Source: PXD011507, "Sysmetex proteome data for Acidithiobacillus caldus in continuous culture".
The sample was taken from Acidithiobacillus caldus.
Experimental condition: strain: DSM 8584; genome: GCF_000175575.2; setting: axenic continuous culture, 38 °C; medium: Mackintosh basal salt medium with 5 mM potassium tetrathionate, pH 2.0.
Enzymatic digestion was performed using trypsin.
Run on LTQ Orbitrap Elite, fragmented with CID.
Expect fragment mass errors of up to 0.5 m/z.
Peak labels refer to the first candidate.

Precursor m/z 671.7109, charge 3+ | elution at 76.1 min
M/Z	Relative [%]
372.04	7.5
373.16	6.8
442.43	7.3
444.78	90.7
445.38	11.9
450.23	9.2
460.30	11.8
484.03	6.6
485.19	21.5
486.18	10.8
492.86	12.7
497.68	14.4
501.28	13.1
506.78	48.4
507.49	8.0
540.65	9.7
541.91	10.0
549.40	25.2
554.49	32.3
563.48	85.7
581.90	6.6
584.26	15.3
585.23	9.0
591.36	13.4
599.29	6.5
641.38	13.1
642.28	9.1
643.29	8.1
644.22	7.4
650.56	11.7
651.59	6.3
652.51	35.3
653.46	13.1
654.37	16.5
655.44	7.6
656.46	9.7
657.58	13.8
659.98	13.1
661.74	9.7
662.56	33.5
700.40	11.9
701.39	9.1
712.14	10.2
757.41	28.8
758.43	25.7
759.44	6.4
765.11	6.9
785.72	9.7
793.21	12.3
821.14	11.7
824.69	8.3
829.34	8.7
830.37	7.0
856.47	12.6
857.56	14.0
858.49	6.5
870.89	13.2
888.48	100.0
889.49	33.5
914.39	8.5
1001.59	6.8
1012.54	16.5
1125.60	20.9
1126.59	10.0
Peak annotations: y8++ = 444.78, b9++ = 450.23, y9++ = 501.28, b10++ = 506.78, b11-H2O++ = 554.49, b11++ = 563.48, y5 = 591.36, y6 = 662.56, b14++ = 712.14, b15++ = 785.72, b16++ = 821.14, y8 = 888.48, y8 iso1 = 889.49, y9 = 1001.59, b10 = 1012.54, b11 = 1125.60, b11 iso1 = 1126.59
Plausible peptides: {"LGRGESLDALLPEAFAVVR": "confident, 99%"}
Elemental formula: C90H149N25O27
Theoretical neutral mass: 2012.1055 Da
Explained intensity: 50%
Bond coverage: 7 of 18
Protein match: Preprotein translocase subunit SecA (BAE30_07450, A0A1E7YVY4)
Position in protein: 54-72
Precursor neutral mass: 2012.111 Da